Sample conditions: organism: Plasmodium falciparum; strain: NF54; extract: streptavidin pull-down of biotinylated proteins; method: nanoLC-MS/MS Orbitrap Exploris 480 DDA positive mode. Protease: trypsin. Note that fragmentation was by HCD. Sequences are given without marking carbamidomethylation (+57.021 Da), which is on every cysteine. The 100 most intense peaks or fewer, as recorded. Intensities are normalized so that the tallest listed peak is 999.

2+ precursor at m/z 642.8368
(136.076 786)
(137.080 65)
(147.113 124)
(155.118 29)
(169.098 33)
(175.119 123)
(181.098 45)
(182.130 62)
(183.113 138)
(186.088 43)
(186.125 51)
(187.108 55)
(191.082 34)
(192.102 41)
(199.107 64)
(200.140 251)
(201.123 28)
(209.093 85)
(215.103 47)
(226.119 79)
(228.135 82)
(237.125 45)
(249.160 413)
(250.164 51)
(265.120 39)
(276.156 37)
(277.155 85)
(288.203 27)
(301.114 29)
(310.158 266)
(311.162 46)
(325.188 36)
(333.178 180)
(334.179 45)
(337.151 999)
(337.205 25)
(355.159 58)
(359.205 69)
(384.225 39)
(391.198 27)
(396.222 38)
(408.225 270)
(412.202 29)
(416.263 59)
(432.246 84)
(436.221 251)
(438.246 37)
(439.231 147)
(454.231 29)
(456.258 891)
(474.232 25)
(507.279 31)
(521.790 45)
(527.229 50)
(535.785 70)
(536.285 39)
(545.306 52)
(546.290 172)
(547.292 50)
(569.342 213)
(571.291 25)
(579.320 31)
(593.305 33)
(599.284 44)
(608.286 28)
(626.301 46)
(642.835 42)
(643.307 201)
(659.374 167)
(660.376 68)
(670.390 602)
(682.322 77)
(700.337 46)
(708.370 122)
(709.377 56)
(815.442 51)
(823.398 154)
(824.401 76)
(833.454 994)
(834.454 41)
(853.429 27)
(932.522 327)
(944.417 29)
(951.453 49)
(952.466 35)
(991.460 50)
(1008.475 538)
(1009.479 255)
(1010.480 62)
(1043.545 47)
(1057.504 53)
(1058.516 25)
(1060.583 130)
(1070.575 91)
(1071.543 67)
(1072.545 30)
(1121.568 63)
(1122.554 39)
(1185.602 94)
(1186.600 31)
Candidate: VDGK[+226.0776]INVGEK
Certainty: 40%
Not ruled out: another sequence or form [60%]
Annotated peaks: 147.11 is y1, 187.11 is a2, 215.10 is b2, 276.16 is y2, 333.18 is y3, 334.18 is y3 iso1, 432.25 is y4, 507.28 is y7 2+, 535.79 is y8 2+, 536.29 is y8 2+ iso1, 546.29 is y5, 547.29 is y5 iso1, 593.31 is y9 2+, 608.29 is b4-H2O, 626.30 is b4, 642.84 is p 2+, 659.37 is y6, 660.38 is y6 iso1, 853.43 is b6, 1070.58 is y8, 1185.60 is y9, 1186.60 is y9 iso1